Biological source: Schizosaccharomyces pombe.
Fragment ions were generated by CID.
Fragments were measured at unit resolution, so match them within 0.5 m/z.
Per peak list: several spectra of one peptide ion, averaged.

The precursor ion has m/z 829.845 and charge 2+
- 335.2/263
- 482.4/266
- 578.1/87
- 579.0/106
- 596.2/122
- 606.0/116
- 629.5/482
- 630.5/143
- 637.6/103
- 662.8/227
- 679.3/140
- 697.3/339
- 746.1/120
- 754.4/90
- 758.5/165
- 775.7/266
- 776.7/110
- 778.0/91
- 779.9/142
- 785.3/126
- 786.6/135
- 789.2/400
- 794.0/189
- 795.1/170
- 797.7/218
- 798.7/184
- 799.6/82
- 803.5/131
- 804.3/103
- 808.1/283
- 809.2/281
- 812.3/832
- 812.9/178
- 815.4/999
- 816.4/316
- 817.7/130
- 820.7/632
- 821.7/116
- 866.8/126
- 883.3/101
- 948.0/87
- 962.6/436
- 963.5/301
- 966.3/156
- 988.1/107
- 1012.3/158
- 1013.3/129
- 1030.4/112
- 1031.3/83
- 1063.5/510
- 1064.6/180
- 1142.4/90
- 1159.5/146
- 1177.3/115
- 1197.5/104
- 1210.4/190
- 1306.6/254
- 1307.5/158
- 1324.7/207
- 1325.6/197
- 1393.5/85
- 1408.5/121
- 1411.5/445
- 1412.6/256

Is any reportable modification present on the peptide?
Yes, the peptide carries carbamidomethylation on C2 and oxidation on M5.

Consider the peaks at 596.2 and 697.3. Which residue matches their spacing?
The step is 101.1; threonine (T) has residue mass 101.0 and matches it.

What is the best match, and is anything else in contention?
{"SC[Carbamidomethyl]SNM[Oxidation]TFGEFFTSK": "firm, 99%"}

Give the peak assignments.
482.4,y4
629.5,y5 +F
758.5,y6 +E
815.4,y7 +G
962.6,y8 +F
1063.5,y9 +T
606.0,y10^2 +M[Oxidation]
1411.5,y12 +SN
786.6,y13^2 +C[Carbamidomethyl]
596.2,b5
697.3,b6 +T
1030.4,b9 +FGE
578.1,b5-H2O
679.3,b6-H2O
883.3,b8-H2O
1012.3,b9-H2O
1159.5,b10-H2O
1408.5,b12-NH3
335.2,b3 or y3
1306.6,b11-H2O or y11-H2O
1324.7,y11 or b11
820.7,parent-H2O^2
630.5,y5+i
816.4,y7+i
963.5,y8+i
1013.3,b9-H2O+i
1031.3,b9+i
1064.6,y9+i
1412.6,y12+i

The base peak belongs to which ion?
It is y7 at m/z 815.4: the last 7 residues (GEFFTSK), charge 1+.

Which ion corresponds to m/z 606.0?
Assignment for m/z 606.0: y10^2, i.e. the last 10 residues (MTFGEFFTSK), charge 2+.